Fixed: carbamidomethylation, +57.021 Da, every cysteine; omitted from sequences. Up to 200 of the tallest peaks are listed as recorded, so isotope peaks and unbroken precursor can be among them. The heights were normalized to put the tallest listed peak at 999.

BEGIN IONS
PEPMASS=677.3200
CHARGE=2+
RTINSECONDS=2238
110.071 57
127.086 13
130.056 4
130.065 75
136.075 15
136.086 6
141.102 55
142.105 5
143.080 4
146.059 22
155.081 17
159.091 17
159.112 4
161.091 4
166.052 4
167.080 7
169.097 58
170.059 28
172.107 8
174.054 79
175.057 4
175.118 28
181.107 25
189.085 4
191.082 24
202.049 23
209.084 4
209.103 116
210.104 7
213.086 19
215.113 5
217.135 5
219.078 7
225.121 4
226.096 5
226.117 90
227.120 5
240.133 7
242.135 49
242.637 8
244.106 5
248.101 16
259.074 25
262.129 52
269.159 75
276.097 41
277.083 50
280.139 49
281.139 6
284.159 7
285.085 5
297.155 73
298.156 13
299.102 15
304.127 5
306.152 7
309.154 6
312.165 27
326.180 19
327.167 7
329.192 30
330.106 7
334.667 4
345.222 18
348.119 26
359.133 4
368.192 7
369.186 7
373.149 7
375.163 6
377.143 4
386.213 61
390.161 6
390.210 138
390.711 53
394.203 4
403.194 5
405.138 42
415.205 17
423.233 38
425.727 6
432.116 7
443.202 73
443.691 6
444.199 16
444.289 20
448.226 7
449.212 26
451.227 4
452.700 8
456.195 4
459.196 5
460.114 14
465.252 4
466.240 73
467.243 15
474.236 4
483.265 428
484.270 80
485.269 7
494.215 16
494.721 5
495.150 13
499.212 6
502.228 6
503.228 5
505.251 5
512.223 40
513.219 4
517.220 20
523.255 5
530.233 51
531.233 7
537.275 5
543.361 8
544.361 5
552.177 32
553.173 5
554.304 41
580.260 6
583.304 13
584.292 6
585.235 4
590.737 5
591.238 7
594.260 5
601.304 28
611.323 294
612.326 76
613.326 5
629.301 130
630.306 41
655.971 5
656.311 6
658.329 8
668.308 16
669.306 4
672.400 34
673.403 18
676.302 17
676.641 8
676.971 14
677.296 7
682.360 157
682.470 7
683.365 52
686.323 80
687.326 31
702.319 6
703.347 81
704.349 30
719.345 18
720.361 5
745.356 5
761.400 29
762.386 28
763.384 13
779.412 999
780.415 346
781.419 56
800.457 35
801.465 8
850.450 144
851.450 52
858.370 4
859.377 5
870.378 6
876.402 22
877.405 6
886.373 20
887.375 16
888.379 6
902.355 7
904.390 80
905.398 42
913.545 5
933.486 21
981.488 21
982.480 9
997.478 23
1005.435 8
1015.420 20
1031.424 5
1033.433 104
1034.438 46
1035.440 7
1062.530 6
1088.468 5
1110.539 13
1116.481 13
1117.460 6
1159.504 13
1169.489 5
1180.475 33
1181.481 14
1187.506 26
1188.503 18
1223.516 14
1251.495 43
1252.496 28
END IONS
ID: GWEMAPAGAPGPGR
Confidence in the match: 99%
Modifications: none | Formula: C59H88N18O17S | Theoretical neutral mass: 1352.6296 Da | Precursor mass error: -3.0 ppm | Protein: Immunoglobulin superfamily member 8 (IGSF8, Q969P0) | Species: Homo sapiens | Neutral mass: 1352.625 Da
Fragment assignments: 127.086: internal-PG-CO, 141.102: internal-AP-CO, 142.105: internal-AP-CO isotope, 155.081: internal-PG, 159.091: W immonium, 169.097: internal-AP, 175.118: y1+, 215.113: y2-NH3+, 226.096: b2-H2O+, 226.117: internal-PAG, 227.120: internal-PAG isotope, 240.133: internal-APA, 244.106: b2+, 297.155: internal-APAG, 298.156: internal-APAG isotope, 309.154: internal-PGPG, 312.165: y3-NH3+, 329.192: y3+, 369.186: y4-NH3+, 373.149: b3+, 386.213: y4+, 390.210: y9++, 390.711: y9++ isotope, 425.727: y10++, 451.227: internal-PAGAPG, 466.240: y5-NH3+, 467.243: y5-NH3+ isotope, 483.265: y5+, 484.270: y5+ isotope, 485.269: y5+ 2nd isotope, 537.275: y6-NH3+, 554.304: y6+, 611.323: y7+, 612.326: y7+ isotope, 613.326: y7+ 2nd isotope, 668.308: p-H2O++, 682.360: y8+, 683.365: y8+ isotope, 762.386: y9-NH3+, 763.384: y9-NH3+ isotope, 779.412: y9+, 780.415: y9+ isotope, 781.419: y9+ 2nd isotope, 850.450: y10+, 851.450: y10+ isotope, 981.488: y11+, 1110.539: y12+

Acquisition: The sample is from Homo sapiens. The peptide ions were fragmented by HCD.